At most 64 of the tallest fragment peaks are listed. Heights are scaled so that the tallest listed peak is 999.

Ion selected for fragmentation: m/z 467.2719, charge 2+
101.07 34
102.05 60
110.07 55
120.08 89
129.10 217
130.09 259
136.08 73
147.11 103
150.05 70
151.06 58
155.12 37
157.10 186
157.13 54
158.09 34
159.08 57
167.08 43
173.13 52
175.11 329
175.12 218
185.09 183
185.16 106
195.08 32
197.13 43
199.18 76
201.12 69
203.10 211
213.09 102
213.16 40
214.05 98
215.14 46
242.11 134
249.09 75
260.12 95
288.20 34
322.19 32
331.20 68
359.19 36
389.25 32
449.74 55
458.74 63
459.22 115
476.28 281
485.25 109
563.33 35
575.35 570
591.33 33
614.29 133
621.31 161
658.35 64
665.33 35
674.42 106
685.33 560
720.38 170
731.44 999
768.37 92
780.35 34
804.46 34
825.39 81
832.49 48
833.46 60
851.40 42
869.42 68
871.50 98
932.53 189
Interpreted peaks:
731.44	y7
575.35	y5
175.11	a2
476.28	y4
175.12	y1
129.10	GV-CO internal
203.10	b2
157.10	GV internal
185.09	b2-H2O
242.11	b3-H2O
674.42	y6
260.12	b3
331.20	a4
159.08	TG internal
832.49	y8
215.14	TL internal
197.13	TL-H2O internal
359.19	b4
288.20	y2
158.09	y1-NH3
389.25	y3
Sequence: TTGVVSTLR (secure, 99%)
Theoretical neutral mass: 932.5291 Da; Precursor error: +0.2 ppm; Intensity explained: 51%; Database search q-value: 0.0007; Stretches of unproven order: none

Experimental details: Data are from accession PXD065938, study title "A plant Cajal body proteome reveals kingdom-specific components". organism=Nicotiana benthamiana. Experimental condition: material: leaf nuclear fractions and isolated Cajal bodies; extract: fluorescence-activated sorted nuclei and particles, crosslink reversed; method: label-free, Orbitrap Exploris 480, top20 HCD; pooled peak list. The enzyme used for digestion was trypsin. These are deconvoluted peaks, so an ion of higher charge, the precursor included, can appear at its 1+ m/z.